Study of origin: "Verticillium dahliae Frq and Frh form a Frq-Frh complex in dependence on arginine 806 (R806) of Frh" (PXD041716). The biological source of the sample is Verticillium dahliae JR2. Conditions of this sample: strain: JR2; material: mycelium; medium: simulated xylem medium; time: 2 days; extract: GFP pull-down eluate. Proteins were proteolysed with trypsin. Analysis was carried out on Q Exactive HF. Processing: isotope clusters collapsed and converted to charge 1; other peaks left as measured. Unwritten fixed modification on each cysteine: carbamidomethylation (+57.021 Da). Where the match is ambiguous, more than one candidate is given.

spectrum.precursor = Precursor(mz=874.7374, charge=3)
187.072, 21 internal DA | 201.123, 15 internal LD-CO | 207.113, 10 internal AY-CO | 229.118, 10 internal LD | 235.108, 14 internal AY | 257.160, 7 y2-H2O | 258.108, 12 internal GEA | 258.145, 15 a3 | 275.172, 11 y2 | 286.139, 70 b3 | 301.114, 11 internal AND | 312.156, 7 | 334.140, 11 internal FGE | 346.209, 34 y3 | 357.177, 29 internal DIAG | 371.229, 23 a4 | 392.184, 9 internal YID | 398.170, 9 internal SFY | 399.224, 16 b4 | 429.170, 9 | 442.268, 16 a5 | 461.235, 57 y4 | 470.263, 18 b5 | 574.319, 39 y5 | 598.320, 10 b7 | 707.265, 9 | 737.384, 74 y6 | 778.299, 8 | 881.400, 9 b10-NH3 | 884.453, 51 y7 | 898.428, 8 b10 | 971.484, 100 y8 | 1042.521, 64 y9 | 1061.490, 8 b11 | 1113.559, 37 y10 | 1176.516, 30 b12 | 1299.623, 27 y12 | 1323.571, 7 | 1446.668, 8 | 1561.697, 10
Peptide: GLDIAGANDAYDFGEAASFYIDAQK
How sure: 0.99
PTMs: none; Calculated monoisotopic mass: 2621.1922 Da; Explained intensity: 94%; Cleavages seen: 17 of 24; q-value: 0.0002